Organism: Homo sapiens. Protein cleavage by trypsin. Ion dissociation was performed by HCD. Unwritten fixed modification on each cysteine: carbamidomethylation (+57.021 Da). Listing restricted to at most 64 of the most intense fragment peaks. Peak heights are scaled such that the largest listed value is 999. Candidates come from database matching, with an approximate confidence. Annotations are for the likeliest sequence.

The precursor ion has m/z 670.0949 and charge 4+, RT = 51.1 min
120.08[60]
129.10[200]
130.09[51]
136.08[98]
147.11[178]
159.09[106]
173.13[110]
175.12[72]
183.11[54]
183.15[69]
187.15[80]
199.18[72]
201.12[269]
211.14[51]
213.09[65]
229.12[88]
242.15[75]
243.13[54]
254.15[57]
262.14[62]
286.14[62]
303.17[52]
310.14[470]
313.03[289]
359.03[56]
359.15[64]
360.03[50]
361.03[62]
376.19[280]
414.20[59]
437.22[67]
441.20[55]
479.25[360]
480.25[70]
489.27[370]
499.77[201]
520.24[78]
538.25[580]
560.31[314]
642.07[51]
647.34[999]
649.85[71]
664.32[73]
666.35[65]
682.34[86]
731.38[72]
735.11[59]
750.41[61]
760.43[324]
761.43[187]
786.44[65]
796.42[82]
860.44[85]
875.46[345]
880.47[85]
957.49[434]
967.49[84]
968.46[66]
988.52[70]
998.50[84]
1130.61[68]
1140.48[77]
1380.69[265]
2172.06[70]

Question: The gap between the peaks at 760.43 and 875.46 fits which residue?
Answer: Gap of 115.03 observed, consistent with residue mass 115.03 for aspartate (D).

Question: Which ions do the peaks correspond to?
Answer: y1-H2O 129.10 | y1-NH3 130.09 | y1 147.11 | LS-CO internal 173.13 | LS-H2O internal 183.11 | LS internal 201.12 | PD internal 213.09 | DL internal 229.12 | LQ internal 242.15 | LE internal 243.13 | y2 262.14 | b3 286.14 | PPD internal 310.14 | y3-NH3 359.15 | y3 376.19 | b4 414.20 | LEGH internal 437.22 | PDLD internal 441.20 | y4 489.27 | PPDLD internal 538.25 | y5 560.31 | y6 647.34 | b14-NH3 2+ 682.34 | y7 760.43 | y8 875.46 | b9 957.49 | y9 988.52 | b14 1380.69 | b22-NH3 2172.06

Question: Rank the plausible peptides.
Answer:
1) GDLQSTLLEGHGTAPPDLDLSAINDK, 0.99

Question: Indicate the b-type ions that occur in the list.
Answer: b3, b4, b9 and b14.